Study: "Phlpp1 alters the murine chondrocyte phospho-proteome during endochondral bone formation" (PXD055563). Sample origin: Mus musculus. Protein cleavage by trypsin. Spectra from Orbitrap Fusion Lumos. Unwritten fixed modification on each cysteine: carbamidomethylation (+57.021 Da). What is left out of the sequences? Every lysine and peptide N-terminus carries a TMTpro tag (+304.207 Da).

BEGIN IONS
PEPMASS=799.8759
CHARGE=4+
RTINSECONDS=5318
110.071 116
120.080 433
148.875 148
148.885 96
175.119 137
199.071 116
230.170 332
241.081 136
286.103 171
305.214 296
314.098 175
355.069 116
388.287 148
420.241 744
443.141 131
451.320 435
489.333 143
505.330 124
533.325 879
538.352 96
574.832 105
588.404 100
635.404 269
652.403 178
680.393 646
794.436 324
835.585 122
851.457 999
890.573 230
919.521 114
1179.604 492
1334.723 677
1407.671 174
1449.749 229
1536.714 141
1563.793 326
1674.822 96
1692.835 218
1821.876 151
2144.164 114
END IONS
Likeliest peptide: DLFNGLDS[+79.9663]EEENDGEEEVRPSK
Estimated probability: 0.99
Elemental formula: C119[13C]14H209N30[15N]4O54P
Bonds covered: 15 of 21
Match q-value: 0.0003
Protein's organism: Mus musculus
Neutral mass: 3195.474 Da
Identified fragments: 451.320 y(1); 538.352 y(2); 635.404 y(3); 890.573 y(5); 574.832 y(7)^2+; 1334.723 y(9); 1449.749 y(10); 1563.793 y(11); 1692.835 y(12); 1821.876 y(13); 420.241 b(1); 533.325 b(2); 680.393 b(3); 794.436 b(4); 851.457 b(5); 1674.822 y(12)-18; 505.330 a(2); 652.403 a(3); 120.080 imm F; 305.214 intact tag